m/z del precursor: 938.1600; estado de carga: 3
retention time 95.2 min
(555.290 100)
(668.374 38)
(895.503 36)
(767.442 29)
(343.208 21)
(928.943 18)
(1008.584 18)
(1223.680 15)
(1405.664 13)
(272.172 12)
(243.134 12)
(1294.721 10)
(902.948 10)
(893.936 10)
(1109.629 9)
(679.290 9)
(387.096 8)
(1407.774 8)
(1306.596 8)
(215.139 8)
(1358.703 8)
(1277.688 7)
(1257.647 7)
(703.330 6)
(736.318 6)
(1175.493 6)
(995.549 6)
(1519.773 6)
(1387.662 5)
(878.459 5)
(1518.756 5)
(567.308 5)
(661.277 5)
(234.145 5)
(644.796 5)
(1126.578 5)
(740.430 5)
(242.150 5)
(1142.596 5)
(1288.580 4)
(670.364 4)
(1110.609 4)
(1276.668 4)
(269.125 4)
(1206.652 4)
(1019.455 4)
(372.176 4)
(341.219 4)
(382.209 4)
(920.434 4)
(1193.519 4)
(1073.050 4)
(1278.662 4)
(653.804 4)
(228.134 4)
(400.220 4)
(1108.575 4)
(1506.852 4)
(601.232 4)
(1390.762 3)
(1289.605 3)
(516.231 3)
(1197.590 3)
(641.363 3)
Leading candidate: IEEGSYGPWSSIVIANTLQVLPDAPR
Confidence in the match: very strong, 99%
Formula: C127H198N32O40
Monoisotopic mass: 2811.4443 Da
Share of listed intensity explained: 73%
Neutral mass: 2811.458 Da
Residues the ladder does not order: I1-E2, G4-S5, P8-W9, P22-D23, P25-R26
Assignments: {"y5": 555.290, "y6": 668.374, "y8": 895.503, "y7": 767.442, "y3": 343.208, "y9": 1008.584, "y11": 1223.680, "b13": 1405.664, "y2": 272.172, "b2": 243.134, "y12": 1294.721, "y10": 1109.629, "b6": 679.290, "y13": 1407.774, "b12": 1306.596, "a2": 215.139, "y12-NH3": 1277.688, "b7": 736.318, "b11-H2O": 1175.493, "b13-H2O": 1387.662, "y8-NH3": 878.459, "b14": 1518.756, "b6-H2O": 661.277, "LQ internal": 242.150, "b12-H2O": 1288.580, "y24-H2O++": 1276.668, "y11-NH3": 1206.652, "b9": 1019.455, "b3": 372.176, "LQV internal": 341.219, "b11": 1193.519, "QV internal": 228.134, "IANT internal": 400.220, "y14": 1506.852, "y13-NH3": 1390.762, "b5": 516.231}

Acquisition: The study covers Caenorhabditis briggsae and Pristionchus pacificus. Sample conditions: material: whole animals (gravid adults); genotype: wild type; treatment: IgG control (rabbit IgG); time: adult; extract: immunoprecipitation. Cleavage enzyme: trypsin. The instrument in this experiment was Q Exactive Plus; ions were fragmented by HCD.